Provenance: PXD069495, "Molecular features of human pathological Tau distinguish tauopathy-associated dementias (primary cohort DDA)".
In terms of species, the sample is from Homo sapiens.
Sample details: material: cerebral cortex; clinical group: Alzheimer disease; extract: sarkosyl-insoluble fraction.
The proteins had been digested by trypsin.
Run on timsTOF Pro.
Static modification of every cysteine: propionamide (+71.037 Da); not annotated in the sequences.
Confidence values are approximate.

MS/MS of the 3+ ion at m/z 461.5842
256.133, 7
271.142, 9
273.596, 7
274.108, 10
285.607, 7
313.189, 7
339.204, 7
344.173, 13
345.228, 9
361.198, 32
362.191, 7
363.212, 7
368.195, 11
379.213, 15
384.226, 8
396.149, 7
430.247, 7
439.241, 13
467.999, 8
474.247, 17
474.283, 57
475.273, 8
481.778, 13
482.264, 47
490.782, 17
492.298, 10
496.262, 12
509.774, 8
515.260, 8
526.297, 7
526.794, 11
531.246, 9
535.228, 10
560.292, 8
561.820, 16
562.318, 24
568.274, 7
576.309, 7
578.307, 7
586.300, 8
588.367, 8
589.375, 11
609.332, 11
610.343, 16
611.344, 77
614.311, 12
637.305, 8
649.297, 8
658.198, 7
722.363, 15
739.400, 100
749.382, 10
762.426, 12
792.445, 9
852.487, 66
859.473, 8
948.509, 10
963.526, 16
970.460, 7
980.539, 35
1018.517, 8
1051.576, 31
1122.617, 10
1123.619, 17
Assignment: YPAAQLQHLWR (0.99)
PTMs: none
Formula: C65H95N19O15
Calculated mass: 1381.7255 Da
Protein: Alpha-mannosidase 2C1 (MAN2C1, Q9NTJ4)
Measured neutral mass: 1381.731 Da
Peptide ends: one end was not made by the enzyme
Residues whose order the peaks leave open: W10-R11
Matched peaks: 361.198 is y2 +WR, 474.283 is y3 +L, 611.344 is y4 +H, 739.400 is y5 +Q, 852.487 is y6 +L, 980.539 is y7 +Q, 490.782 is y7 2+, 1051.576 is y8 +A, 526.297 is y8 2+, 1122.617 is y9 +A, 561.820 is y9 2+, 610.343 is y10 2+ +P, 531.246 is b5, 344.173 is y2-NH3, 722.363 is y5-NH3, 963.526 is y7-NH3, 482.264 is y7-NH3 2+, 271.142 is int AAQ, 313.189 is int AQL, 368.195 is int PAAQ, 379.213 is int LQH, 384.226 is int AAQL